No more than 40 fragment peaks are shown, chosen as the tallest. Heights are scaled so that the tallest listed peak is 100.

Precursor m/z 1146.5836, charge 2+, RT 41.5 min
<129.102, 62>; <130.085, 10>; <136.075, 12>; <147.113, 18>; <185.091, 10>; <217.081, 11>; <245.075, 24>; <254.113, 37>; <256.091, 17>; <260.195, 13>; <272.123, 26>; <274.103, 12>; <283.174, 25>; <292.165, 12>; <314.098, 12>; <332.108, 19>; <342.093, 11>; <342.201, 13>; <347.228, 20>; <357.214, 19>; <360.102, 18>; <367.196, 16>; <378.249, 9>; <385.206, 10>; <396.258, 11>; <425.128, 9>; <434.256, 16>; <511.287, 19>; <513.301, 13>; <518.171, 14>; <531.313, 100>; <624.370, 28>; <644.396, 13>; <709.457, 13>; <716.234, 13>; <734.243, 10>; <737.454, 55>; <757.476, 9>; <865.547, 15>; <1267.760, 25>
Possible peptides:
1) ASDEDDTYKPGKLDLLPSSLK | 0.99
Theoretical neutral mass: 2291.1533 Da | Precursor mass error: -0.3 ppm | Intensity explained: 78% | Cleavages seen: 11 of 20 | Stretches of unproven order: A1-D3, E4-D5, D6-T7, Y8-K9, P10-D14
Interpreted peaks:
* 129.10 = y1-H2O
* 130.09 = y1-NH3
* 136.08 = imm(Y)
* 147.11 = y1
* 254.11 = int PSS-H2O
* 256.09 = b3-H2O
* 260.20 = y2
* 272.12 = int PSS
* 274.10 = b3
* 283.17 = int KPG
* 314.10 = int SDE-H2O
* 332.11 = int SDE
* 342.09 = int DED-H2O
* 342.20 = int LDL
* 347.23 = y3
* 357.21 = int KLD
* 360.10 = int DED
* 385.21 = int LPSS
* 396.26 = int PGKL
* 434.26 = y4
* 511.29 = int PGKLD
* 513.30 = y5-H2O
* 518.17 = b5
* 531.31 = y5
* 624.37 = int PGKLDL
* 644.40 = y6
* 716.23 = b7-H2O
* 734.24 = b7
* 757.48 = y7
* 1267.76 = y12

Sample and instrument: Sample details: run type: standard. Frag. method: HCD. Sample: chemically synthesised peptides.